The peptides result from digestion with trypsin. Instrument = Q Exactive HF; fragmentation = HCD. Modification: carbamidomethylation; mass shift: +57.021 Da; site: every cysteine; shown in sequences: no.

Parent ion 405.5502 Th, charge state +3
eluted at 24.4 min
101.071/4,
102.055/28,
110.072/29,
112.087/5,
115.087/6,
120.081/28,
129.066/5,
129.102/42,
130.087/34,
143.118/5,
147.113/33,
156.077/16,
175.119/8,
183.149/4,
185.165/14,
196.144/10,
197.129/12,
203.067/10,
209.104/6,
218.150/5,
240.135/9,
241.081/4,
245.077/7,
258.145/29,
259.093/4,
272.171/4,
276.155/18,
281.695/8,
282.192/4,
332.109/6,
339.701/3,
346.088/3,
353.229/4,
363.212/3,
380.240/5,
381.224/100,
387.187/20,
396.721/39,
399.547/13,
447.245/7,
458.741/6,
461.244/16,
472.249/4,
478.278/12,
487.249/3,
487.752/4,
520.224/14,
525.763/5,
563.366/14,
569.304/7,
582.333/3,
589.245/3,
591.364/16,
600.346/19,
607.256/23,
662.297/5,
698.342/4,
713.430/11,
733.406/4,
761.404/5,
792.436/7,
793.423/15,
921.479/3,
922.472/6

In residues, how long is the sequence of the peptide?
The peptide is 10 residues long.

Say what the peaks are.
147.113 (y1), 276.155 (y2), 520.224 (y4), 607.256 (y5), 487.249 (y8^2+), 129.102 (y1-18), 130.087 (y1-17), 258.145 (y2-18), 387.187 (y3-18), 589.245 (y5-18), 380.240 (b3-18), 381.224 (b3-17), 478.278 (b4-17), 591.364 (b5-17), 339.701 (b6-17^2+), 792.436 (b7-18), 793.423 (b7-17), 396.721 (b7-18^2+), 921.479 (b8-18), 461.244 (b8-18^2+), 525.763 (b9-18^2+), 101.071 (a1), 399.547 (precursor-18^3+), 203.067 (int. SD), 241.081 (int. EE-18), 245.077 (int. DE), 259.093 (int. EE), 332.109 (int. SDE), 102.055 (imm(E)), 112.087 (imm(R-17)), 487.752 (y8^2+ isotope)

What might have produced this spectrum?
* QIRPLSDEEK (confidence 99%)

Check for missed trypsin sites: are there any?
None present.

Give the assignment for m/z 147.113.
The annotation at m/z 147.113 is y1, which stands for the last residue (K), charge 1+.